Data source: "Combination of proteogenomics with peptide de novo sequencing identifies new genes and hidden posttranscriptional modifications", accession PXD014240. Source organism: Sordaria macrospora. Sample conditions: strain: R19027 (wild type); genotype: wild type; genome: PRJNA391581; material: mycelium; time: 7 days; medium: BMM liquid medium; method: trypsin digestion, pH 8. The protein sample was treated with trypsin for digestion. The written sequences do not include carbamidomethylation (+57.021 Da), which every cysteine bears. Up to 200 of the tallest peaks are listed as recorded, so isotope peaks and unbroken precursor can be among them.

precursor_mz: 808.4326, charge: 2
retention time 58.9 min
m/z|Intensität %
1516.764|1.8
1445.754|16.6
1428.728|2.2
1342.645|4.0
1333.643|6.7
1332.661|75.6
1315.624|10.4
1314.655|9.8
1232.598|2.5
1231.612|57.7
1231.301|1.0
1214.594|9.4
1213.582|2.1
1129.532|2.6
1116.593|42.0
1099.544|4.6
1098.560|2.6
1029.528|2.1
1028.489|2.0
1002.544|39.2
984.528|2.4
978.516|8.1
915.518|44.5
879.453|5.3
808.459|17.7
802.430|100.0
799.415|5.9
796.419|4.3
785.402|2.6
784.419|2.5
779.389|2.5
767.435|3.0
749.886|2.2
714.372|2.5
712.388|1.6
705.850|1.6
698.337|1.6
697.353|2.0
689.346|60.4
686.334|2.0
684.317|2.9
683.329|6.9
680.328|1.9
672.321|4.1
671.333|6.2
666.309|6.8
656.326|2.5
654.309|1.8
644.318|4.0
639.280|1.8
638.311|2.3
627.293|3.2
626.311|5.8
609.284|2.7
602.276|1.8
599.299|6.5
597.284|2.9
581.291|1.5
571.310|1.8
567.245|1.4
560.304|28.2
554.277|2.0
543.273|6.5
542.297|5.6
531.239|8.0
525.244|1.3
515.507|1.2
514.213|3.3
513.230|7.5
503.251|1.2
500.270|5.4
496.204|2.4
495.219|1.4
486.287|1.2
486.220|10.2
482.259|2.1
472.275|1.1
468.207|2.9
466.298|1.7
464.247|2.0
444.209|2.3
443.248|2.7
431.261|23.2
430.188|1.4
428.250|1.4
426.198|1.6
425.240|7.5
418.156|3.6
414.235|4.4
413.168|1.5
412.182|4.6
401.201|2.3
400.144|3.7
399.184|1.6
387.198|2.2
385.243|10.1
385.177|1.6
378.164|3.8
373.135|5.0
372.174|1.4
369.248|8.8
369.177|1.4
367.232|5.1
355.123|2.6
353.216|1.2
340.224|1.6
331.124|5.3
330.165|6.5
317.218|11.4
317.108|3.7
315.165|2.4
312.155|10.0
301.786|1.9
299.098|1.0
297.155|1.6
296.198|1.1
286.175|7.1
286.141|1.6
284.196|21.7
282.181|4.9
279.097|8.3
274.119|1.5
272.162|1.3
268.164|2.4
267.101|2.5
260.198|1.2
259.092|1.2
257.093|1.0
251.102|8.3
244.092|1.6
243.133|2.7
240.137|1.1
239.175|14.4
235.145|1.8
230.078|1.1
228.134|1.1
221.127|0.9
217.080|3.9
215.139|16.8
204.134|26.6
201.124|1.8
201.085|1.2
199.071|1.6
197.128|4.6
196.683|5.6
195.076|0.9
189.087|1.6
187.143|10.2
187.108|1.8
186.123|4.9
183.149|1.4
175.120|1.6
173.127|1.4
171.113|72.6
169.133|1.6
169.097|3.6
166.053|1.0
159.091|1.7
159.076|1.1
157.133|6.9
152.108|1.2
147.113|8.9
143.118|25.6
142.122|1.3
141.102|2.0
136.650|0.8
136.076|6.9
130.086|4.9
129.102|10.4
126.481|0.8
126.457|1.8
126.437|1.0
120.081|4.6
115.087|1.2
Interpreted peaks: y_1 +K = 147.113, y_2 +G = 204.134, y_3 +L = 317.218, y_4 +N = 431.261, y_5 +E = 560.304, y_6 +E = 689.346, y_7 +I = 802.430, y_8 +I = 915.518, y_9 +S = 1002.544, y_10 +N = 1116.593, y_11 +D = 1231.612, y_12 +T = 1332.661, y_13 +L = 1445.754, b_2 +VA = 171.113, b_3 +L = 284.196, b_4 +T = 385.243, b_5 +D = 500.270, y_1-H2O = 129.102, y_1-NH3 = 130.086, y_2-H2O = 186.123, y_2-NH3 = 187.108, y_4-NH3 = 414.235, y_5-H2O = 542.297, y_5-NH3 = 543.273, y_6-H2O = 671.333, y_6-NH3 = 672.321, y_7-H2O = 784.419, y_7-NH3 = 785.402, y_9-H2O = 984.528, y_11-NH3 = 1214.594, y_12-H2O = 1314.655, y_12-NH3 = 1315.624, y_13-NH3 = 1428.728, y_13-H2O^2+ = 714.372, y_14-H2O^2+ = 749.886, b_4-H2O = 367.232, b_5-H2O = 482.259, b_6-NH3 = 597.284, b_7-H2O = 683.329, b_7-NH3 = 684.317, b_8-H2O = 796.419, a_2 = 143.118, a_5 = 472.275, internal-SI-CO = 173.127, internal-LT-CO = 187.143, internal-TD-CO = 189.087, internal-LT-H2O = 197.128, internal-TD-H2O = 199.071, internal-SI = 201.124, internal-LT = 215.139, internal-TD = 217.080, internal-NL = 228.134, internal-DN = 230.078, internal-IE = 243.133, internal-EN = 244.092, internal-EE = 259.092, internal-ALT-H2O = 268.164, internal-ALT = 286.175, internal-NSI-H2O = 297.155, internal-DNS-H2O = 299.098, internal-LTD-H2O = 312.155, internal-NSI = 315.165, internal-DNS = 317.108, internal-LTD = 330.165, internal-TDN = 331.124, internal-EEN-H2O = 355.123, internal-IEE = 372.174, internal-EEN = 373.135, internal-ALTD = 401.201, internal-TDNS = 418.156, internal-NSII = 428.250, internal-SIIE = 443.248, internal-LTDN = 444.209, internal-IEEN = 486.220
ID: VALTDNSIIEENLGK
P(correct): 0.99
Modifications: none
Calculated monoisotopic mass: 1614.8465 Da
Intensity explained: 75%
Bond coverage: 13 of 14
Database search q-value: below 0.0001
From protein: 60S ribosomal protein L7 (SMACR_02108, A0A8S8ZG88)
Location: 166-180
Neutral mass: 1614.851 Da